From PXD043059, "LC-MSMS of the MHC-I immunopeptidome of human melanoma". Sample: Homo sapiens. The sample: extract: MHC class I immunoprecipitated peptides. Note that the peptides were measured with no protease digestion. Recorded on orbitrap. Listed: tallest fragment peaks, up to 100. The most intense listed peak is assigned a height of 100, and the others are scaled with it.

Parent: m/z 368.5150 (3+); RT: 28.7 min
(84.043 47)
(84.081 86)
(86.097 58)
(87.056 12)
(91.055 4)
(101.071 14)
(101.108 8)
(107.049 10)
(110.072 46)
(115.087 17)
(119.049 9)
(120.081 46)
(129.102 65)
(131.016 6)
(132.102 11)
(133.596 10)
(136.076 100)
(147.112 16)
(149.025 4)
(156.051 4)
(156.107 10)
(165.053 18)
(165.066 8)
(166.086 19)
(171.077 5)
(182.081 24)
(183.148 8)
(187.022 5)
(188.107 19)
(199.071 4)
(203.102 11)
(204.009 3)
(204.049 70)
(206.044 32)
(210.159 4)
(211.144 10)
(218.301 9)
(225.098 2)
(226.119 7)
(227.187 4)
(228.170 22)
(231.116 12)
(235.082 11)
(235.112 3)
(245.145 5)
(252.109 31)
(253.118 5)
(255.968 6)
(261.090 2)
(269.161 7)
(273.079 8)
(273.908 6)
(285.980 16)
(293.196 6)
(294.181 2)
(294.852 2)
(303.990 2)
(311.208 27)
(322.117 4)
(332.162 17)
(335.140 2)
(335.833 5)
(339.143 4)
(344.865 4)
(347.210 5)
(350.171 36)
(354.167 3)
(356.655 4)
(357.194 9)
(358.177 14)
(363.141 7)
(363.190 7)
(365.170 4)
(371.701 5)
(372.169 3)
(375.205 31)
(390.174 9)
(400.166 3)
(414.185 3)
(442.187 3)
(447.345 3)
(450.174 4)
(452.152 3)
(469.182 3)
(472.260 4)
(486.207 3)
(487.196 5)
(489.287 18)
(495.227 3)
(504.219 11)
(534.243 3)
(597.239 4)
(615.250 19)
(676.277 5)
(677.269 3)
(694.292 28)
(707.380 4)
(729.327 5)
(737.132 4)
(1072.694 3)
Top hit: KVM[Oxidation]PQNHSF
Confidence in the match: almost certain, 99%
Elemental formula: C48H74N14O14S
Calculated monoisotopic mass: 1102.5230 Da
Precursor error: +0.2 ppm
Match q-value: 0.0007
Source protein: ATPase PAAT (PAAT, Q9H8K7)
Measured neutral mass: 1102.523 Da
Stretches of unproven order: K1-V2
Ion assignments: 84.043 imm(Q-17) | 84.081 imm(K-17) | 87.056 imm(N) | 101.071 imm(Q) | 101.108 a1 | 110.072 imm(H) | 120.081 imm(F) | 166.086 y1 | 188.107 b3(2+) | 210.159 b2-18 | 211.144 b2-17 | 228.170 b2 | 253.118 y2 | 311.208 b3-64 | 339.143 int. NHS | 347.210 a3 | 356.655 y6-17(2+) | 357.194 b3-18 | 358.177 b3-17 | 365.170 y6(2+) | 372.169 y3-18 | 375.205 b3 | 390.174 y3 | 472.260 b4 | 486.207 y4-18 | 487.196 y4-17 | 504.219 y4 | 615.250 y5-17 | 729.327 y6